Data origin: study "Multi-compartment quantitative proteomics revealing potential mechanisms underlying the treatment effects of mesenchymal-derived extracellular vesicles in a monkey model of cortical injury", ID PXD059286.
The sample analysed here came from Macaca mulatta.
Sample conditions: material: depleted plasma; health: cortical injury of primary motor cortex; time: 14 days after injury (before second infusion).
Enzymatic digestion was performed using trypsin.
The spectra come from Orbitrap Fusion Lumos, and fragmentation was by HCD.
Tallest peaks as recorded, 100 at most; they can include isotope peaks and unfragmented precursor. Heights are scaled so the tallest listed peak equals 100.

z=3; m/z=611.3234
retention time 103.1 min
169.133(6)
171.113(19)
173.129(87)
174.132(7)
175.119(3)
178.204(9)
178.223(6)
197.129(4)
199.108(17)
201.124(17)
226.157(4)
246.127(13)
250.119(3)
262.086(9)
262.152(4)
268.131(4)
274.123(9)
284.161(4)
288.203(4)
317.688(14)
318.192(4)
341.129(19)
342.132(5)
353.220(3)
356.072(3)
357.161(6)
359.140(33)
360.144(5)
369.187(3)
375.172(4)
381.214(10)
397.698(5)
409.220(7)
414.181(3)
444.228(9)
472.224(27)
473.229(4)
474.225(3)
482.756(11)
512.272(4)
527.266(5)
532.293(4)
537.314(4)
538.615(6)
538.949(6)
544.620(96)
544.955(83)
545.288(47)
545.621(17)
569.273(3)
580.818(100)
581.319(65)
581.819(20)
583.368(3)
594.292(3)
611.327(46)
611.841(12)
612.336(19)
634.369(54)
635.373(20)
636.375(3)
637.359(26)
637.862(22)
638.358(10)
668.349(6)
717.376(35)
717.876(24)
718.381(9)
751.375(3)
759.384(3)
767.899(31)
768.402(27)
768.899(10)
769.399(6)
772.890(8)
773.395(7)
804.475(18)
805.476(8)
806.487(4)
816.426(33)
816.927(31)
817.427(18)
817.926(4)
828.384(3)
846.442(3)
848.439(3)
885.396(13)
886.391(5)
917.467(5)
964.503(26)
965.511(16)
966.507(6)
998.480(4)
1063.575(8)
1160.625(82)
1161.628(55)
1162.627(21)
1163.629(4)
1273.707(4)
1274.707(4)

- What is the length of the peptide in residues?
  The peptide has 16 residues.

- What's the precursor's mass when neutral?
  1830.948 Da [(m/z − 1.00728) × 3].

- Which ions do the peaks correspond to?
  [(580.82, "y(10)^2"), (544.62, "y(14)^3"), (173.13, "a(2)"), (544.96, "y(14)^3 13C"), (1160.63, "y(10)"), (581.32, "y(10)^2 13C"), (1161.63, "y(10) 13C"), (634.37, "y(5)"), (545.29, "y(14)^3 13C2"), (611.33, "precursor^3"), (717.38, "y(12)^2"), (359.14, "internal-PTC[Carbamidomethyl]"), (816.43, "y(14)^2"), (767.90, "y(13)^2"), (816.93, "y(14)^2 13C"), (768.40, "y(13)^2 13C"), (472.22, "internal-LPTC[Carbamidomethyl]"), (637.36, "y(11)^2"), (964.50, "y(8)"), (717.88, "y(12)^2 13C"), (637.86, "y(11)^2 13C"), (1162.63, "y(10) 13C2"), (581.82, "y(10)^2 13C2"), (635.37, "y(5) 13C"), (341.13, "internal-PTC[Carbamidomethyl]-H2O"), (171.11, "internal-GL"), (804.48, "y(7)"), (817.43, "y(14)^2 13C2"), (199.11, "internal-PT"), (545.62, "y(14)^3 13C3"), (201.12, "b(2)"), (965.51, "y(8) 13C"), (317.69, "y(5)^2"), (246.13, "internal-C[Carbamidomethyl]L-CO"), (482.76, "y(8)^2"), (768.90, "y(13)^2 13C2"), (381.21, "b(4)-H2O"), (718.38, "y(12)^2 13C2"), (262.09, "internal-TC[Carbamidomethyl]"), (274.12, "internal-C[Carbamidomethyl]L"), (805.48, "y(7) 13C"), (1063.58, "y(9)"), (174.13, "a(2) 13C"), (409.22, "y(3)"), (769.40, "y(13)^2 13C3"), (668.35, "internal-PTC[Carbamidomethyl]LPV"), (966.51, "y(8) 13C2"), (169.13, "internal-PV-CO"), (357.16, "internal-PVC[Carbamidomethyl]"), (360.14, "internal-PTC[Carbamidomethyl] 13C"), (342.13, "internal-PTC[Carbamidomethyl]-H2O 13C"), (527.27, "internal-PVC[Carbamidomethyl]GL"), (473.23, "internal-LPTC[Carbamidomethyl] 13C"), (532.29, "y(9)^2"), (1273.71, "y(11)"), (197.13, "internal-PV"), (318.19, "y(5)^2 13C"), (1274.71, "y(11) 13C"), (226.16, "internal-PK"), (537.31, "y(4)"), (1163.63, "y(10) 13C3"), (375.17, "internal-TC[Carbamidomethyl]L"), (512.27, "y(13)^3"), (817.93, "y(14)^2 13C3"), (262.15, "y(2)"), (414.18, "internal-PVC[Carbamidomethyl]G"), (759.38, "y(13)-NH3^2"), (636.38, "y(5) 13C2"), (569.27, "internal-PTC[Carbamidomethyl]LP"), (175.12, "y(1)")]

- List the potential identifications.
  SLPTC[Carbamidomethyl]LPVC[Carbamidomethyl]GLPKFSR (confidence 99%)